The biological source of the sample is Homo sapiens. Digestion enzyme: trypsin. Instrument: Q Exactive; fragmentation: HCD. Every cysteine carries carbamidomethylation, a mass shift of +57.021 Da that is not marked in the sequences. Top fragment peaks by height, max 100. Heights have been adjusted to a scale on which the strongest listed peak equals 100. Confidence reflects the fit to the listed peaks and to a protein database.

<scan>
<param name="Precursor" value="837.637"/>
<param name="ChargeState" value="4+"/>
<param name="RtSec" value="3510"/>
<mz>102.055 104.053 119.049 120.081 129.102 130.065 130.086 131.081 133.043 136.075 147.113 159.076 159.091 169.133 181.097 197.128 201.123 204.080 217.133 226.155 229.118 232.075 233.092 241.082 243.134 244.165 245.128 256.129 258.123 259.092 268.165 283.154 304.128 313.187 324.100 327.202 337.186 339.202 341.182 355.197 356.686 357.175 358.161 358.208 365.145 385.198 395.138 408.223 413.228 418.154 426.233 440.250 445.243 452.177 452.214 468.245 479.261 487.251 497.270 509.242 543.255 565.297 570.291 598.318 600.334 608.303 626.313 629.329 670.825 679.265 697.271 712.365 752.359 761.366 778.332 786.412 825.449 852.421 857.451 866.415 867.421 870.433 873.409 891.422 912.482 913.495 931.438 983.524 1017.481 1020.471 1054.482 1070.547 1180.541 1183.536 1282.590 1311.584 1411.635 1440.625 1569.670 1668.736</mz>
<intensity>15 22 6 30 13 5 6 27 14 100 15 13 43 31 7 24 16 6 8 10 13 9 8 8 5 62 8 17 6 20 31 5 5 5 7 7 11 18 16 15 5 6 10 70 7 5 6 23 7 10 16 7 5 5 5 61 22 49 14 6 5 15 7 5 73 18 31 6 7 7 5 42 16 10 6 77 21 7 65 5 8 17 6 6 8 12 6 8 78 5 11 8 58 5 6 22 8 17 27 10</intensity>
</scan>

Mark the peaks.
y1 at 147.113 | y2 at 244.165 | y3 at 358.208 | y4 at 487.251 | y5 at 600.334 | y6 at 786.412 | y7 at 857.451 | y8 at 1017.481 | y8++ at 509.242 | y9 at 1180.541 | y10 at 1311.584 | y11 at 1440.625 | y12 at 1569.670 | y13 at 1668.736 | b2 at 159.076 | b3 at 256.129 | b4 at 355.197 | b5 at 426.233 | b6 at 497.270 | b7 at 626.313 | b9 at 870.433 | b10 at 983.524 | b11 at 1070.547 | y1-H2O at 129.102 | y1-NH3 at 130.086 | y2-H2O at 226.155 | y3-NH3 at 341.182 | y6-NH3++ at 385.198 | b4-H2O at 337.186 | b5-H2O at 408.223 | b6-H2O at 479.261 | b7-H2O at 608.303 | b9-H2O at 852.421 | a2 at 131.081 | a4 at 327.202 | a7 at 598.318 | int(PV-CO) at 169.133 | int(PV) at 197.128 | int(LS) at 201.123 | int(CA-CO) at 204.080 | int(PF-CO) at 217.133 | int(VE) at 229.118 | int(CA) at 232.075 | int(EE-H2O) at 241.082 | int(LE) at 243.134 | int(PF) at 245.128 | int(AW) at 258.123 | int(EE) at 259.092 | int(APV) at 268.165 | int(YC) at 324.100 | int(APVA) at 339.202 | int(LEN) at 357.175 | int(VEE) at 358.161 | int(SNY) at 365.145 | int(YCA) at 395.138 | int(CAW) at 418.154 | int(PFLS) at 445.243 | int(SSNY) at 452.177 | int(PVAAE) at 468.245 | int(WLEN) at 543.255 | int(PVAAEP) at 565.297 | immonium E at 102.055 | immonium M at 104.053 | immonium F at 120.081 | immonium C(cam) at 133.043 | immonium Y at 136.075 | immonium W at 159.091

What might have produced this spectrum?
SAPVAAEPFLSGTSSNYVEEMYCAWLENPK
Estimated confidence: almost certain

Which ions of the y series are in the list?
y1, y2, y3, y4, y5, y6, y7, y8, y9, y10, y11, y12 and y13.

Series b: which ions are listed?
b2, b3, b4, b5, b6, b7, b9, b10 and b11.

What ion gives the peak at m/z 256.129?
Peak at m/z 256.129, assigned b3: the first 3 residues (SAP), charge 1+.